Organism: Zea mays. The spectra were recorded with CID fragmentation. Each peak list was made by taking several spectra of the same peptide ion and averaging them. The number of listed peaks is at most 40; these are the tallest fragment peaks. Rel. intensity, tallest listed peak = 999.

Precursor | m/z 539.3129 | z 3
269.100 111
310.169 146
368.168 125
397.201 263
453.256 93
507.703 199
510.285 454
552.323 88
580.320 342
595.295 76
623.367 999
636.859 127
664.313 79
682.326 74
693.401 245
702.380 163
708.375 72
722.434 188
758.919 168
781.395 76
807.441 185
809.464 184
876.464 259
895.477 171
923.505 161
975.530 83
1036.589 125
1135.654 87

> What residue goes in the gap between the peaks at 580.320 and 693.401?
The observed gap, 113.081, agrees with the residue mass of leucine or isoleucine (L/I), 113.084.

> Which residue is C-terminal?
It is lysine (K).

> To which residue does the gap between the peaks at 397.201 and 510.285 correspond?
Gap 113.084: leucine or isoleucine (L/I), residue mass 113.084.

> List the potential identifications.
VIMHVINSVLLSYK (prob. 99%)

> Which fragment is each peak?
310.17 y2
397.20 y3
510.29 y4
623.37 y5
722.43 y6
809.46 y7
923.51 y8
1036.59 y9
1135.65 y10
636.86 y11++
702.38 y12++
758.92 y13++
580.32 b5
693.40 b6
807.44 b7
876.46 b8-H2O
975.53 b9-H2O
552.32 a5
269.10 MH internal
368.17 MHV internal

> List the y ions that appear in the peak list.
y2, y3, y4, y5, y6, y7, y8, y9, y10, y11, y12 and y13.